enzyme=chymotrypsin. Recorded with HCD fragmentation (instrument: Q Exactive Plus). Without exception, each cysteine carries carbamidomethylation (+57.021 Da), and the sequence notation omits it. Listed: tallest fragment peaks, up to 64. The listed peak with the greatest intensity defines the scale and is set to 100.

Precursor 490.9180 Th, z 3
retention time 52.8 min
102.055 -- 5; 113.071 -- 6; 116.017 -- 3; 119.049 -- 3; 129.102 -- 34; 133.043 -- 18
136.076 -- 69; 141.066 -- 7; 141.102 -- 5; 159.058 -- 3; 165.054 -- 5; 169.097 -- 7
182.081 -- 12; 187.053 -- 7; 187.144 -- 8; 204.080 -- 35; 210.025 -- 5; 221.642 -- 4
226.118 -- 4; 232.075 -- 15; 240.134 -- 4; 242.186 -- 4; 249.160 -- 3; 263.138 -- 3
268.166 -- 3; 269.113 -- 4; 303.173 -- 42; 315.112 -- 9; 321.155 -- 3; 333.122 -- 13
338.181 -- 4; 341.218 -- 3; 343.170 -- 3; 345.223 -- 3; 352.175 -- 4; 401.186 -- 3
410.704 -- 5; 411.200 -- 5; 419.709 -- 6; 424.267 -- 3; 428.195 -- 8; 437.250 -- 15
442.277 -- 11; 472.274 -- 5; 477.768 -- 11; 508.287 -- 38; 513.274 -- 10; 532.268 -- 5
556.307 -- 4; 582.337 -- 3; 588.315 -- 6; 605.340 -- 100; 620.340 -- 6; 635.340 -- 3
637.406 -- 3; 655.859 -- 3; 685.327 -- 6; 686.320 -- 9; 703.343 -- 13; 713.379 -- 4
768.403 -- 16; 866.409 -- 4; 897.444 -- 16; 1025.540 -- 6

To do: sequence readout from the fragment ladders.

Charge 3+ and m/z 490.9180 put the neutral mass of the precursor at 1469.732 Da.

y series, C-terminal residue first, counted from water plus a proton (19.018):
y1 182.081: +163.063 = Y
y2 338.181: +156.100 = R
y3 437.250: +99.069 = V
y4 508.287: +71.037 = A
y5 605.340: +97.053 = P
y6 768.403: +163.063 = Y
y7 897.444: +129.041 = E
y8 1025.540: +128.096 = K
From the final y ion to the full peptide (MH+): 445.20 = a stretch of undetermined residues

b ions read from the N-terminal end; the starting point is a proton (1.007):
b2 232.075: +231.068 = tentatively A + C(+57.02), order unknown
b3 333.122: +101.047 = T
b(n) 703.343: +370.221 = a stretch of undetermined residues
b(n) 866.409: +163.066 = Y

b 333.122 plus y 1025.540 differs from the neutral mass plus two protons by 113.08 = L/I

Reading, N- to C-terminus: [231.068]TLKEYPAVRY (unresolved stretches are given as masses). L is written for L/I.

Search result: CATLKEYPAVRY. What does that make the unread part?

Gap 231.068 -> C[Carbamidomethyl]A (231.068)
Calculated mass 1469.734 Da; observed 1469.732 Da.

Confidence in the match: 99%
Interpreted peaks:
102.055,immonium E
133.043,a1
136.076,immonium Y
141.102,internal PA-CO
169.097,internal PA
182.081,y1
204.080,a2
232.075,b2
242.186,internal LK
268.166,internal PAV
303.173,y5^2+
315.112,b3-H2O
321.155,y2-NH3
333.122,b3
338.181,y2
343.170,b6-H2O^2+
352.175,b6^2+
424.267,internal PAVR
428.195,b4-H2O
437.250,y3
472.274,internal TLKE
508.287,y4
513.274,y8^2+
588.315,y5-NH3
605.340,y5
620.340,y10^2+
655.859,y11^2+
685.327,b6-H2O
686.320,b6-NH3
703.343,b6
768.403,y6
866.409,b7
897.444,y7
1025.540,y8